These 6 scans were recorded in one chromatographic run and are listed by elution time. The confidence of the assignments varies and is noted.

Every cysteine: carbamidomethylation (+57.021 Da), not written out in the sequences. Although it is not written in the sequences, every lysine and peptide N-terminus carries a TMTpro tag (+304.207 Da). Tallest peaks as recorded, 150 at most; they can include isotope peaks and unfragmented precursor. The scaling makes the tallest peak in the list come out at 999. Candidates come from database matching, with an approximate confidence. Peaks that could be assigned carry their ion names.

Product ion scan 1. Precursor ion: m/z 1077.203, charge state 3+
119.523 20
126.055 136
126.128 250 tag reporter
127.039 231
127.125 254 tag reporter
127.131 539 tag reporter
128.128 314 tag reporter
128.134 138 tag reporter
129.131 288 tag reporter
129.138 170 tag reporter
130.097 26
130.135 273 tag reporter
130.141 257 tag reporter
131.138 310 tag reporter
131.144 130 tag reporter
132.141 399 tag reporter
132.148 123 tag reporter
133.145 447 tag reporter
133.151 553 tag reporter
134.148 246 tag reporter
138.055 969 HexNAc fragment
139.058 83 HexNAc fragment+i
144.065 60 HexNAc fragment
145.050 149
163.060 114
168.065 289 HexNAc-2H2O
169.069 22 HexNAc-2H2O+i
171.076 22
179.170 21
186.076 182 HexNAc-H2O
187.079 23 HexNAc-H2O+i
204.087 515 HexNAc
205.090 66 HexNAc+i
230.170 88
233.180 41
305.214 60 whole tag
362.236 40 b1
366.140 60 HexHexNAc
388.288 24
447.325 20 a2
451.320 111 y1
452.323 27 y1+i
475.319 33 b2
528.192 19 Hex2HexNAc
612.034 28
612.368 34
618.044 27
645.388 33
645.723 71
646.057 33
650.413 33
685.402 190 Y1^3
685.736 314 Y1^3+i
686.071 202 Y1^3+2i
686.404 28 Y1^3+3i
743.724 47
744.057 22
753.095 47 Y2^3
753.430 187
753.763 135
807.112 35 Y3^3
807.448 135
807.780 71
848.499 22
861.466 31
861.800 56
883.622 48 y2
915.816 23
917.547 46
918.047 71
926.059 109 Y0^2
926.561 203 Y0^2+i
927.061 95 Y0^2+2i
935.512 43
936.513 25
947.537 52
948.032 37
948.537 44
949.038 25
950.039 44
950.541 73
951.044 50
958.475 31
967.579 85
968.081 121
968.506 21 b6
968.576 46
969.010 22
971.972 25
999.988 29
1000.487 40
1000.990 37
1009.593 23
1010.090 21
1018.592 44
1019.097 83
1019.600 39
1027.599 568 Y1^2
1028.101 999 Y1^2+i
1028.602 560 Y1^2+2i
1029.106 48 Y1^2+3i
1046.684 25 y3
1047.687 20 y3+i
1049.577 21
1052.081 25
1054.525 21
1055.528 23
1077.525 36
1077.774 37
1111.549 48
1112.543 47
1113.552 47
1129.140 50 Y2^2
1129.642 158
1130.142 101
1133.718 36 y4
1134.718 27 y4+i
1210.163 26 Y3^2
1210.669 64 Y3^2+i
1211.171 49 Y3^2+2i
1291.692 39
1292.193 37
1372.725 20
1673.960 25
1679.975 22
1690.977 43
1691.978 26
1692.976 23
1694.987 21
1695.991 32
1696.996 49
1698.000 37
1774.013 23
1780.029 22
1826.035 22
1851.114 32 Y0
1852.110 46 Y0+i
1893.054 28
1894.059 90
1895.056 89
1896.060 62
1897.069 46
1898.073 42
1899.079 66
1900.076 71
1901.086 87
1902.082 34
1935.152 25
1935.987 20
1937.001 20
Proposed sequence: GIN[Glycan:HexNAc2Hex6]ESYKK, probability 0.90
Elemental formula: C117[13C]21H228N16[15N]6O63
Intensity explained: 70%
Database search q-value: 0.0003
From protein: Palmitoyl-protein thioesterase 1 (PPT1, P50897)
Observed mass: 3228.587 Da

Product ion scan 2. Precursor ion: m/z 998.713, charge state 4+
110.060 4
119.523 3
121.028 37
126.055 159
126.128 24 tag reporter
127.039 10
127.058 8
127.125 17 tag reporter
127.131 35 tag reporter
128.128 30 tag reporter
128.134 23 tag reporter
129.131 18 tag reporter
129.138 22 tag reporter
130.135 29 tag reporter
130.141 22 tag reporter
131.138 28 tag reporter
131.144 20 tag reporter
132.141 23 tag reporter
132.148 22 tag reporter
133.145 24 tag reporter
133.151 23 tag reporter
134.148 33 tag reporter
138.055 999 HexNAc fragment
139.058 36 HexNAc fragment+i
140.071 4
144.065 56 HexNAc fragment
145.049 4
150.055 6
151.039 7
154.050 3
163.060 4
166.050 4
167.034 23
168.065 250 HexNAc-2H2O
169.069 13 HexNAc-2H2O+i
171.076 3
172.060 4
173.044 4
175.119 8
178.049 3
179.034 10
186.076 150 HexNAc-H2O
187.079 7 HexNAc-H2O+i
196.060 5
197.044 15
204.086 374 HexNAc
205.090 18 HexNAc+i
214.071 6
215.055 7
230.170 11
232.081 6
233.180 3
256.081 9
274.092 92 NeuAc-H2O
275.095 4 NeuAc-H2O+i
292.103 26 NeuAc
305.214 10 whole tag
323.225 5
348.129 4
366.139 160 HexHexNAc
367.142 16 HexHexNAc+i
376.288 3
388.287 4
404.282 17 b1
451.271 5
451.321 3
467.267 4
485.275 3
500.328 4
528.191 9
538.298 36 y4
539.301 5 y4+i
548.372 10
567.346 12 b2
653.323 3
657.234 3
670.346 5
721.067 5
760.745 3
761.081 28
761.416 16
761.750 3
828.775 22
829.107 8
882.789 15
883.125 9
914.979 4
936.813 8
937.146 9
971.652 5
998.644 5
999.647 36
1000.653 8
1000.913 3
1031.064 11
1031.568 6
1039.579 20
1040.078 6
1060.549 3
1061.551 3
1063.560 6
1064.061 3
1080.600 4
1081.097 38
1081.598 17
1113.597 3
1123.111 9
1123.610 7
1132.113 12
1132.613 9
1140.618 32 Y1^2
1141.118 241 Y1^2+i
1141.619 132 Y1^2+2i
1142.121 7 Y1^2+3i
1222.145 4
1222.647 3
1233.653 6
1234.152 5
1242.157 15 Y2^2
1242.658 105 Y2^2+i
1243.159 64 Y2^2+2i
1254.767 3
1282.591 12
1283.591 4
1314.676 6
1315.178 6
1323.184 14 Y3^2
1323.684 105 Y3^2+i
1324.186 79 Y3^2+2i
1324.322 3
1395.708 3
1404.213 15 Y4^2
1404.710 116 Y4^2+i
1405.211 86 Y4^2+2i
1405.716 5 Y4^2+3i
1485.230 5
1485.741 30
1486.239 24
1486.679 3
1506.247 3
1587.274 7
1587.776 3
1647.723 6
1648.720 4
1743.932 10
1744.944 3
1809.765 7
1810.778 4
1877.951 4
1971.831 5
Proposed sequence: VYKPSAGN[Glycan:HexNAc4Hex5NeuAc1]NSLYR with an M+1 precursor, probability 0.90
Elemental formula: C154[13C]14H270N26[15N]4O79
Intensity explained: 79%
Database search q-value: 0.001
From protein: Beta-2-glycoprotein 1 (APOH, P02749)
Observed mass: 3990.823 Da (M+1 peak)

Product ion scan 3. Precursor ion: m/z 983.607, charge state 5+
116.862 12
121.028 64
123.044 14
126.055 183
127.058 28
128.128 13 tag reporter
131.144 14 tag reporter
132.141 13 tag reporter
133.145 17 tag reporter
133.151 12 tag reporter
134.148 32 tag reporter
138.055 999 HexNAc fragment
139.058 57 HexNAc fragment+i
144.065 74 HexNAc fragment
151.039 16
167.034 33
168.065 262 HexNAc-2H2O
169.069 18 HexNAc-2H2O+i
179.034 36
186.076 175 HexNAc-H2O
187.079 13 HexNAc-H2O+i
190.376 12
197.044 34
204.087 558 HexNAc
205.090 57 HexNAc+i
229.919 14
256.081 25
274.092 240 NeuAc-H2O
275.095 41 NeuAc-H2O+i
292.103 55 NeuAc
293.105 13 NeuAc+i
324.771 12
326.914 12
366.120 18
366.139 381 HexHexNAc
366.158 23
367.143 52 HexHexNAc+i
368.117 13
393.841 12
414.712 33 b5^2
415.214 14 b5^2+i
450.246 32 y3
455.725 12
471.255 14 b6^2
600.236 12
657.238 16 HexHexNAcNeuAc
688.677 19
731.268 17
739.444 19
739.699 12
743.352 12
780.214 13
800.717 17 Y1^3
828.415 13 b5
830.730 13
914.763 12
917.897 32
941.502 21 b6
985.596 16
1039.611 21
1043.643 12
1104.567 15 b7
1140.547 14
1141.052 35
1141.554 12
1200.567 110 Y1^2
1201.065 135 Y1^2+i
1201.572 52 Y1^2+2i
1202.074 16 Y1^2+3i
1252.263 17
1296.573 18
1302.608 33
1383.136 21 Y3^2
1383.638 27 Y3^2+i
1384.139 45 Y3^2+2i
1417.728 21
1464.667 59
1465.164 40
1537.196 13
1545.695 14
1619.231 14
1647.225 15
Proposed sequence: EHEGAIYPDNTTDFQR with an N-glycan of about 2717 Da, composition not settled, probability 0.90
Observed mass: 4912.999 Da

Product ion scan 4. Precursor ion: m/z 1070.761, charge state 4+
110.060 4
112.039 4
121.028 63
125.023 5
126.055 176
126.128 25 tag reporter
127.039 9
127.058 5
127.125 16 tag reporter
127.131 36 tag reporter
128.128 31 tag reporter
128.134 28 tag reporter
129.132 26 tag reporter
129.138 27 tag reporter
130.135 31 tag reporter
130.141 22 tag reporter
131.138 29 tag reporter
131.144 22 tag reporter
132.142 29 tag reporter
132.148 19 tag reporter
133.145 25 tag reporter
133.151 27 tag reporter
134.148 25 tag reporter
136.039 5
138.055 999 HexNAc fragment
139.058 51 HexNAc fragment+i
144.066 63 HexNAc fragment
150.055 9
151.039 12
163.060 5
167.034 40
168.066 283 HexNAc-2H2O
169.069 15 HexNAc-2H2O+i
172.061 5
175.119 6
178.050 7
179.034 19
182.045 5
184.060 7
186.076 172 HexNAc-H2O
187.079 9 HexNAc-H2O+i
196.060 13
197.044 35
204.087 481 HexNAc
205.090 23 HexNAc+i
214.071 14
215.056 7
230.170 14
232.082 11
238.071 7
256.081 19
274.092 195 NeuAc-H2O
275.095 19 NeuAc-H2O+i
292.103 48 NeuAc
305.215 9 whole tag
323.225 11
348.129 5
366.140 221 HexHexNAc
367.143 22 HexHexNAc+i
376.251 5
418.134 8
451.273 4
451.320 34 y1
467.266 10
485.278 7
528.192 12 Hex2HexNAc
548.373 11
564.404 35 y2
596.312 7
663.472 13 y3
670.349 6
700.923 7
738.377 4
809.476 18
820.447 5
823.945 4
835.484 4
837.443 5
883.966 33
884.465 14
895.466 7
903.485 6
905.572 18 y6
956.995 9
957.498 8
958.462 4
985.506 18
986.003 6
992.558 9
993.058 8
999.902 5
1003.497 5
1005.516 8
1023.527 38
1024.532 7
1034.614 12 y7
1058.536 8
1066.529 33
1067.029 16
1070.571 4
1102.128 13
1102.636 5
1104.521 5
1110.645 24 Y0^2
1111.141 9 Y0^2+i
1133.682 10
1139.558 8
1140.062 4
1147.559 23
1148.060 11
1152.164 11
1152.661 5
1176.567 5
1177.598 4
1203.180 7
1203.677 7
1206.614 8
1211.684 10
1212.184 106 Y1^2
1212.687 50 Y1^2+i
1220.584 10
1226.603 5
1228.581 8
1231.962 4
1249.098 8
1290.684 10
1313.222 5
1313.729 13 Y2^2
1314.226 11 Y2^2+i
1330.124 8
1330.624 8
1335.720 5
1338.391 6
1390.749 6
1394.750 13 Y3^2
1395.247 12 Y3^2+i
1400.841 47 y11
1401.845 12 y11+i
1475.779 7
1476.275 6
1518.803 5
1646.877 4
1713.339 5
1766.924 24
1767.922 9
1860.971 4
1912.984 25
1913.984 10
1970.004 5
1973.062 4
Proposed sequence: ANTTQPGIVEGGQVLK carrying about 2060 Da of N-glycan of unsettled composition, probability 0.90
Observed mass: 4279.015 Da

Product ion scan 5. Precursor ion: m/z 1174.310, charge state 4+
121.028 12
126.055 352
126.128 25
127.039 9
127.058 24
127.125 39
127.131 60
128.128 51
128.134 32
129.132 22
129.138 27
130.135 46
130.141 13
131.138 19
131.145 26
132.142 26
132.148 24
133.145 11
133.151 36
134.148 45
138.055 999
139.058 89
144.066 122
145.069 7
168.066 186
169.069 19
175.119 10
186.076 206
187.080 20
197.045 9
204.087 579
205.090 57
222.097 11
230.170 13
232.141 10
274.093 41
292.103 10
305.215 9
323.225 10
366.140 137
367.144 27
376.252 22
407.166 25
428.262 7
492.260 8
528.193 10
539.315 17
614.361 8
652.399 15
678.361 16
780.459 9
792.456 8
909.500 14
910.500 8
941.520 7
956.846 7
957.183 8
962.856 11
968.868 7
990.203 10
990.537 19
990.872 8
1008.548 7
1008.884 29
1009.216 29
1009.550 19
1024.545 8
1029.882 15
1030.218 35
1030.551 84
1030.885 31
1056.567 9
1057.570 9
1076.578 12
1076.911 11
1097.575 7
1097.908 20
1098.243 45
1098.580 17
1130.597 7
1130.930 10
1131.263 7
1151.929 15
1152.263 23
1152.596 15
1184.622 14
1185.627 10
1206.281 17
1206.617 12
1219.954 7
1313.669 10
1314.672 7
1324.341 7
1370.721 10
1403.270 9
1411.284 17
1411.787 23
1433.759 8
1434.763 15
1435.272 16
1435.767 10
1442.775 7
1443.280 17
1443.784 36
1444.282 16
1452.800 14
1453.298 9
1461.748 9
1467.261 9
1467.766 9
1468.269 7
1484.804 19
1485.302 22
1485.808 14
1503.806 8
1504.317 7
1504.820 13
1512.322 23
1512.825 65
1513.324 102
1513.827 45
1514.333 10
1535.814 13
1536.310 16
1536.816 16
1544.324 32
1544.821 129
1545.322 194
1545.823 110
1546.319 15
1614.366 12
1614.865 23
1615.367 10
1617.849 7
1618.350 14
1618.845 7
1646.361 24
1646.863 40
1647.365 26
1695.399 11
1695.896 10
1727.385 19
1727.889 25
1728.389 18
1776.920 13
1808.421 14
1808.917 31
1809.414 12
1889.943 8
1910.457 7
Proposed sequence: no peptide assigned
Observed mass: 4693.211 Da

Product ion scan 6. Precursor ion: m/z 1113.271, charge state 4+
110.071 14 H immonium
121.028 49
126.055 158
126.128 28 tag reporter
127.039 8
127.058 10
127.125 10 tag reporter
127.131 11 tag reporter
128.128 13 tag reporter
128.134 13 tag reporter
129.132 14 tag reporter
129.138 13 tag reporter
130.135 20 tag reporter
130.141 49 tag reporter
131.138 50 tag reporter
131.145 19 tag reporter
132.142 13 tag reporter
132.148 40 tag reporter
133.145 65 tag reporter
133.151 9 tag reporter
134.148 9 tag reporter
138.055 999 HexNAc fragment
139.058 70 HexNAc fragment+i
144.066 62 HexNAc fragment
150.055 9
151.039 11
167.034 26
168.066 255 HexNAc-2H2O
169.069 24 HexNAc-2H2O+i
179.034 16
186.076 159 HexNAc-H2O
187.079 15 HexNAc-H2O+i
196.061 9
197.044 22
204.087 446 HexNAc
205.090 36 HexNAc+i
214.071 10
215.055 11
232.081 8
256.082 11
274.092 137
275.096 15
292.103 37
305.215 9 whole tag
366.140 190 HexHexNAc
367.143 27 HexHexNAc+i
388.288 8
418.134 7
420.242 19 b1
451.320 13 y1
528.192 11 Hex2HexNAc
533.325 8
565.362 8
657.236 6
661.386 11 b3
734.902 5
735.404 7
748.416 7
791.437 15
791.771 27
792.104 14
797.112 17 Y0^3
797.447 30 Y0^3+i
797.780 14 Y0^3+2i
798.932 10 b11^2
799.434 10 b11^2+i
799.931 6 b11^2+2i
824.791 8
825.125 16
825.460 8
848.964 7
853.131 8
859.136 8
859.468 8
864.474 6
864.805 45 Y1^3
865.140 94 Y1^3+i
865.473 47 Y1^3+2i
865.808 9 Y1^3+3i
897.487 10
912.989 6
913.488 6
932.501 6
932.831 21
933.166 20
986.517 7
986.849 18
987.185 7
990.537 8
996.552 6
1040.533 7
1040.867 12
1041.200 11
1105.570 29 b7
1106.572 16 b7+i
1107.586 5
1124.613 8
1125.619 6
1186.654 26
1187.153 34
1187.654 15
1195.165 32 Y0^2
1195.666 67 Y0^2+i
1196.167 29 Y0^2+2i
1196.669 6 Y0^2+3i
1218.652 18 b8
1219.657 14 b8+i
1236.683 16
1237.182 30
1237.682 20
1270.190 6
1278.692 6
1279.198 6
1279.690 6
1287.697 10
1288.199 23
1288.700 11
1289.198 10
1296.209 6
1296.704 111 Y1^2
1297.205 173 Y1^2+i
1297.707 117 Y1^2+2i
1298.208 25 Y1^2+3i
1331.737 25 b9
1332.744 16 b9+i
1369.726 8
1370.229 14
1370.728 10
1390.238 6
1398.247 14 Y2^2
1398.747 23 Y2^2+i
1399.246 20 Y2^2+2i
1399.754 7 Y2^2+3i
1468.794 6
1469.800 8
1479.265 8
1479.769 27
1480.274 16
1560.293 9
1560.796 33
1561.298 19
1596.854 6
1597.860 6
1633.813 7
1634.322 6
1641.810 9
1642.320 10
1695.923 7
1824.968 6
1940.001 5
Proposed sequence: DLQSLEDILHQVENK plus an N-glycan near 2061 Da; its composition is open, probability 0.90
Observed mass: 4449.055 Da

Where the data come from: organism=Homo sapiens. Experimental condition: material: aortic valve leaflet; extract: guanidine HCl extract, glycopeptide enriched (HILIC-Z); multiplexed groups: control valve, noncalcified and calcified regions of diseased valve, pooled reference. Protein digestion was performed with trypsin. Acquisition details: instrument Orbitrap Ascend, fragmentation HCD.